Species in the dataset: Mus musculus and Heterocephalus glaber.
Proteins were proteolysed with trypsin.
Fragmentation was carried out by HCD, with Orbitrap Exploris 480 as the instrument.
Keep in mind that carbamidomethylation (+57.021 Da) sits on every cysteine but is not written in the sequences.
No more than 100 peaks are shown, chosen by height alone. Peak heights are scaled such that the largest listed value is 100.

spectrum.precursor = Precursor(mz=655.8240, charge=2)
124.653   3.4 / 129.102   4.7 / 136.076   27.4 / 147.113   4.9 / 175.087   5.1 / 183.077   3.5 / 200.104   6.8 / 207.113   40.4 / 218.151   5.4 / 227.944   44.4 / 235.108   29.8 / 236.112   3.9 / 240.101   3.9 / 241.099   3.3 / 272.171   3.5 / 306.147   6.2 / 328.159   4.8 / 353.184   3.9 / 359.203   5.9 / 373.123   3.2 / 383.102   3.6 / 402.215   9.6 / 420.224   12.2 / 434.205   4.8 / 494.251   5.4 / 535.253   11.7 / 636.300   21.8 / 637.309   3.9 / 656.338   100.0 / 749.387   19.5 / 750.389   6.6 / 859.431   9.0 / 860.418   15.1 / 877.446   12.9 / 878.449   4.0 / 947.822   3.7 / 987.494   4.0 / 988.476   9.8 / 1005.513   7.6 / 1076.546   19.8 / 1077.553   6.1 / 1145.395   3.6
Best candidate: AYAQQLTDW[Oxidation]AK (highly likely)
PTMs: oxidation on W9
Chemical formula: C59H87N15O19
Precursor mass error: +2.4 ppm
Backbone bonds with an ion: 9 of 10
Neutral mass: 1309.633 Da
Fragment matches: 129.102 = y1-H2O; 136.076 = immonium Y; 147.113 = y1; 200.104 = int(AQ); 207.113 = a2; 218.151 = y2; 235.108 = b2; 236.112 = b2 isotope; 306.147 = b3; 402.215 = y3-H2O; 420.224 = y3; 434.205 = b4; 494.251 = y8-H2O++; 535.253 = y4; 636.300 = y5; 749.387 = y6; 750.389 = y6 isotope; 859.431 = y7-H2O; 860.418 = y7-NH3; 877.446 = y7; 878.449 = y7 isotope; 987.494 = y8-H2O; 988.476 = y8-NH3; 1005.513 = y8; 1076.546 = y9; 1077.553 = y9 isotope